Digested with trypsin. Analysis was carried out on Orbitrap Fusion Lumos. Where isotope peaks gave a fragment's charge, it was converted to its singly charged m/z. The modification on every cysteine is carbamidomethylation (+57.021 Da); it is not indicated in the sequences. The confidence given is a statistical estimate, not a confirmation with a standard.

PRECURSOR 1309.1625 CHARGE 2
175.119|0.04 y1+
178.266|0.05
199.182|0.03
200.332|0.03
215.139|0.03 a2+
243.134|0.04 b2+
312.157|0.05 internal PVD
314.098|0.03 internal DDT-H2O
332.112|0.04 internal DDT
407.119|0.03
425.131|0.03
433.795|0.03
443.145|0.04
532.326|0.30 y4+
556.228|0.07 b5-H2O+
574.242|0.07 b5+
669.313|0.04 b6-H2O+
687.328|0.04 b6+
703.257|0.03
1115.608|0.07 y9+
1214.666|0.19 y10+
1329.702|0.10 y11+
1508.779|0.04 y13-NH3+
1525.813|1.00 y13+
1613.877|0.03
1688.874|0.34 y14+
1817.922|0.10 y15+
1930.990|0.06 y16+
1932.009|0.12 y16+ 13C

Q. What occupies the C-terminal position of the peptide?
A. The residue is arginine (R).

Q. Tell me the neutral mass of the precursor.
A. Taking the proton mass 1.00728 off the m/z and then multiplying by 2 gives 2616.310 Da.

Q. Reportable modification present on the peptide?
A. No, none to report.

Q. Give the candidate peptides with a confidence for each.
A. LEDDTILEYPVDVQNNQVPFLR
Confidence: 99%

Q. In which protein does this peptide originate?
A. Unconventional myosin-Vb (Myo5b, P21271, Mus musculus), residues 42 to 63.

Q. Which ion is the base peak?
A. The peak at m/z 1525.813 comes from y13+, that is, the last 13 residues (PVDVQNNQVPFLR), charge 1+.

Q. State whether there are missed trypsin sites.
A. Zero missed sites.

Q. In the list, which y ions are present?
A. y1, y4, y9, y10, y11, y13, y14, y15 and y16.